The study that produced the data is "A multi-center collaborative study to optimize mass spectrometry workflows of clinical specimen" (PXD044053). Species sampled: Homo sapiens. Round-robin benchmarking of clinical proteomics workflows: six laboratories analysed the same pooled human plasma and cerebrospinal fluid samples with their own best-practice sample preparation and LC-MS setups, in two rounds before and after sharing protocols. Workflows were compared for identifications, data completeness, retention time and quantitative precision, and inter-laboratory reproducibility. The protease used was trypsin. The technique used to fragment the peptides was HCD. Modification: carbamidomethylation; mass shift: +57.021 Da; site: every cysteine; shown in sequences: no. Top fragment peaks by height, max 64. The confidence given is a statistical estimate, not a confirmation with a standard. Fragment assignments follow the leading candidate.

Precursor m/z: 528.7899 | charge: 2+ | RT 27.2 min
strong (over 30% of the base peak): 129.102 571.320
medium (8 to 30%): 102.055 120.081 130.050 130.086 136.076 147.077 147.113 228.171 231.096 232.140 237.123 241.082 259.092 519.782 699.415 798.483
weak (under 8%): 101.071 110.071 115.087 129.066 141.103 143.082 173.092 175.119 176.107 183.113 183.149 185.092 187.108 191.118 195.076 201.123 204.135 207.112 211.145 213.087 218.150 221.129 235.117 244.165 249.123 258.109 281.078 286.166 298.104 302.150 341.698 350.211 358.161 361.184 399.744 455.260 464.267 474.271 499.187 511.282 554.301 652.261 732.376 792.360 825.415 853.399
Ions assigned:
- y(1), 175.119
- y(2), 232.140
- y(3), 361.184
- y(4), 474.271
- y(5), 571.320
- y(5) 2+, 286.166
- y(6), 699.415
- y(6) 2+, 350.211
- y(7), 798.483
- y(7) 2+, 399.744
- y(8) 2+, 464.267
- b(2), 259.092
- b(3), 358.161
- y(6)-NH3 2+, 341.698
- y(8)-H2O 2+, 455.260
- b(2)-H2O, 241.082
- b(4)-NH3 2+, 235.117
- a(1), 102.055
- a(2), 231.096
- precursor-H2O 2+, 519.782
- internal-PL-CO, 183.149
- internal-PL, 211.145
- internal-VK, 228.171
Hits: {"EEVKPLEGR": "confident, 99%"}
Modified residues: none
Calculated monoisotopic mass: 1055.5611 Da
Bond coverage: 8 of 8
From protein: Neural cell adhesion molecule L1-like protein (CHL1, O00533)
Position in protein: 461-469
Measured neutral mass: 1055.565 Da
Termini: one end was not made by the enzyme